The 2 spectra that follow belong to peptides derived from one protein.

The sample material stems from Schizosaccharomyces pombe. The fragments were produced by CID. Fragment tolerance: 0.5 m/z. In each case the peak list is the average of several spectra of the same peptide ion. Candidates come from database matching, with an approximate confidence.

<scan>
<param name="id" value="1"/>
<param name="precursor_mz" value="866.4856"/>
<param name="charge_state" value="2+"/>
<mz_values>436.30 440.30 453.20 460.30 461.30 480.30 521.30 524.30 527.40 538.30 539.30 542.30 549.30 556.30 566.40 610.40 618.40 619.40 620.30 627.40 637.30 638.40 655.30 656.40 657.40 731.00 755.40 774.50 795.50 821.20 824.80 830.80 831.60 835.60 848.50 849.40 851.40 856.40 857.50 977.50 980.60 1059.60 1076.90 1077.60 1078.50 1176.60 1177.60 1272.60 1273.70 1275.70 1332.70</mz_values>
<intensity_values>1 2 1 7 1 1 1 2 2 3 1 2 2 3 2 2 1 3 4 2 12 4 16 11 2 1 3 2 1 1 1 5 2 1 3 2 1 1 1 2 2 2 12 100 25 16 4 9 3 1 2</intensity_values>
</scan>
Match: IASQGVVPPQVPVPSEK
Estimated probability: 99%
Peak identities: y4 at 460.30 | y4 M+1 at 461.30 | b6-H2O at 538.30 | y5-NH3 at 542.30 | b6 at 556.30 | b7-H2O at 637.30 | b7 at 655.30 | y7 at 755.40 | b9 at 849.40 | b10 at 977.50 | y10 at 1077.60 | y10 M+1 at 1078.50 | y11 at 1176.60 | y11 M+1 at 1177.60 | b13 at 1272.60 | b13 M+1 at 1273.70 | y13 at 1332.70

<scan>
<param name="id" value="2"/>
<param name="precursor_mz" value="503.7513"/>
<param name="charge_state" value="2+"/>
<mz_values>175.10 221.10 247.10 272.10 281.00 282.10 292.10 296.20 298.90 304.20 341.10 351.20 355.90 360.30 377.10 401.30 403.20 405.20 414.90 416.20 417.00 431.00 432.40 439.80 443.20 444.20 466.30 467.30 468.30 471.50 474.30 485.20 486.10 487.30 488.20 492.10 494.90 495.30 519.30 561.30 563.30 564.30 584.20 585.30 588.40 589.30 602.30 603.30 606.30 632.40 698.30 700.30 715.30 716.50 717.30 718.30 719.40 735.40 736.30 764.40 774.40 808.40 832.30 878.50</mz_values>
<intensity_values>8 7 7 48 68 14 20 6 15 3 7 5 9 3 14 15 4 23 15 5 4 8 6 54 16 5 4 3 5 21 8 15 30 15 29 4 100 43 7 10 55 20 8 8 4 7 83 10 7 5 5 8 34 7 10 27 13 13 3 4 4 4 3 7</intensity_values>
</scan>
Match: GAYLNSEPR
Estimated probability: 99%
Peak identities: y1 at 175.10 | y2 at 272.10 | b3 at 292.10 | y3 at 401.30 | b4 at 405.20 | y7²⁺ at 439.80 | y4 at 488.20 | p-H2O²⁺ at 494.90 | b5 at 519.30 | y5-H2O at 584.20 | y5-NH3 at 585.30 | b6-NH3 at 589.30 | y5 at 602.30 | y5 M+1 at 603.30 | b6 at 606.30 | y6-NH3 at 698.30 | y6 at 715.30 | b7-H2O at 717.30 | b7-NH3 at 718.30 | b7-NH3 M+1 at 719.40 | b7 at 735.40 | b7 M+1 at 736.30 | b8 at 832.30 | y7 at 878.50

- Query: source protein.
  Probable proline dehydrogenase, mitochondrial (SPCC70.03c, O74524).

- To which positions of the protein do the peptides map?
  IASQGVVPPQVPVPSEK (148-164), GAYLNSEPR (331-339).

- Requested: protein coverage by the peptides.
  26 of 492 amino acid residues (5%).